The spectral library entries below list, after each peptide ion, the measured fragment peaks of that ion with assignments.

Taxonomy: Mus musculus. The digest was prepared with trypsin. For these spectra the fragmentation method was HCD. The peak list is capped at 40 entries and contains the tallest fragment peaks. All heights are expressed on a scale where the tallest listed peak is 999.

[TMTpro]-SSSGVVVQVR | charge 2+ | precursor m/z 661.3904
156.077	199	?
158.092	45	y1-NH3
175.119	223	y1
228.134	40	?
230.170	61	?
257.125	58	?
257.161	50	y2-NH3
305.213	43	whole tag
392.246	63	b1
404.284	42	?
411.238	52	?
501.314	38	y4
616.338	47	?
623.334	71	b4
628.395	137	?
652.340	45	?
652.388	90	precursor-H2O 2+
722.401	238	b5
756.474	49	y7
821.470	285	b6
843.504	79	y8
920.538	145	b7
930.536	104	y9
1017.565	73	?
1048.595	101	b8
1089.606	52	?
1092.613	93	?
1143.619	66	?
1147.656	78	b9
1148.633	60	?
1159.641	238	?
1160.640	698	?
1161.640	999	?
1164.650	494	?
1165.654	498	?
1166.659	632	?
1189.635	38	?
1190.637	48	?
1192.647	41	?
1193.648	43	?
Certainty: secure

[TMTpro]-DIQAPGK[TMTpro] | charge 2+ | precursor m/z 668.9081
230.170	100	?
232.177	50	?
233.180	87	?
305.214	72	whole tag
418.299	34	?
420.242	421	b1
444.259	29	?
451.321	94	y1
505.331	46	a2
508.343	58	y2
533.327	160	b2
550.353	20	?
605.395	999	y3
633.390	52	a3
636.864	36	?
659.904	37	precursor-H2O 2+
660.394	62	precursor-NH3 2+
661.385	468	b3
676.432	317	y4
685.419	20	?
704.428	96	a4
732.422	713	b4
768.422	27	?
786.480	20	?
787.464	88	y5-NH3
804.491	118	y5
886.500	40	b6
917.575	205	y6
919.527	40	?
1032.602	57	?
1104.636	41	?
1107.646	63	?
1158.656	38	?
1164.669	21	?
1174.683	120	?
1175.676	467	?
1176.676	651	?
1179.687	195	?
1180.690	215	?
1181.695	306	?
Certainty: secure

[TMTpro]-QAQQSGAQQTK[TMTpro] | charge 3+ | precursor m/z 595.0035
198.088	74	int QS-H2O
200.103	164	int AQ
216.098	100	int QS
240.098	154	?
252.659	68	?
255.109	63	?
257.125	138	int QQ
261.172	80	?
316.689	165	?
331.712	104	y3-H2O 2+
344.157	80	int QQS
380.718	202	?
387.228	128	?
395.742	176	y4-H2O 2+
415.229	142	?
424.234	108	?
433.274	440	b1
435.226	67	?
443.740	345	?
451.321	674	y1
452.745	65	?
488.264	63	?
504.311	388	b2
552.368	999	y2
604.375	67	a3
632.370	737	b3
662.417	135	y3-H2O
663.400	223	y3-NH3
680.427	519	y3
760.429	429	b4
773.449	81	?
791.460	222	y4-NH3
808.486	185	y4
847.461	276	b5
904.483	310	b6
936.545	83	y6
947.525	105	a7
975.519	518	b7
1023.578	72	y7
1103.579	166	b8
Certainty: secure